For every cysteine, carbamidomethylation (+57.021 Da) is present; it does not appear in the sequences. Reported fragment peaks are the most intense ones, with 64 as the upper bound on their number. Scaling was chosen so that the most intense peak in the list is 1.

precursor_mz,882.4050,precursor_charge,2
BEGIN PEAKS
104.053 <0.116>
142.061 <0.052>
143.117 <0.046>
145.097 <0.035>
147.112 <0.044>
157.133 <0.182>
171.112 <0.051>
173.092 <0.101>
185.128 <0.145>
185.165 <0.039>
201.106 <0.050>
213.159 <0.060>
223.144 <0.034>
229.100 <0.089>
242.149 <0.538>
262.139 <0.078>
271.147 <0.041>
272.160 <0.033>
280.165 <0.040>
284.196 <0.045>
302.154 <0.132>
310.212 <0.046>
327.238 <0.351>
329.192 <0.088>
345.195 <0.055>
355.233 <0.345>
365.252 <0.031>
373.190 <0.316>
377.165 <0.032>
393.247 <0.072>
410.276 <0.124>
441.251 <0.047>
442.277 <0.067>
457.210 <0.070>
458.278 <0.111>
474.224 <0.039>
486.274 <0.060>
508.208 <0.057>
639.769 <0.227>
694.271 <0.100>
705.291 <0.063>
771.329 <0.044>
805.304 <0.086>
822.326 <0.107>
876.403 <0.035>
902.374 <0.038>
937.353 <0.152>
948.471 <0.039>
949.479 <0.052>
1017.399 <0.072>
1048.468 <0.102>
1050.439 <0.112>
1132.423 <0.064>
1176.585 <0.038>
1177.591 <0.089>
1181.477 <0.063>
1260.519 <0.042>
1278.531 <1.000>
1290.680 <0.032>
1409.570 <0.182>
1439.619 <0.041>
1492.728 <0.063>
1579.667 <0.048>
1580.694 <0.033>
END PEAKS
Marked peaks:
104.053 imm. M
143.117 int. IG-CO
147.112 y1
157.133 a2
171.112 int. IG
185.128 b2
201.106 int. MP-CO
229.100 int. MP
242.149 b3
262.139 y2
284.196 int. IGL
302.154 int. GLM
327.238 a4
355.233 b4
377.165 y3
457.210 int. PMID
458.278 a5
486.274 b5
508.208 y4
639.769 y11(2+)
694.271 y6
705.291 y12(2+)
805.304 y7-NH3
822.326 y7
937.353 y8
1050.439 y9
1181.477 y10
1260.519 y11-H2O
1278.531 y11
1409.570 y12
1579.667 y14
Leading candidate: AIGLMPMIDQGEMDDK
Match confidence: very high, 99%
Other possibilities: nothing close
Calculated mass: 1762.7940 Da
Precursor error: +0.8 ppm
Explained intensity: 70%
Observed mass: 1762.795 Da

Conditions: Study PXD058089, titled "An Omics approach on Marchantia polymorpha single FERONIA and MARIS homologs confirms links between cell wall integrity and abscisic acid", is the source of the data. Taxonomy: Marchantia polymorpha. The sample: run type: fraction series; material: thallus with rhizoids; pooled conditions: Tak-1, Tak-2, Mpfer-1, Mpmri-1; extract: strong cation exchange fractionation; fraction: SCX fraction 5. The digesting enzyme was trypsin. Instrument: Q Exactive Plus; fragmentation: HCD.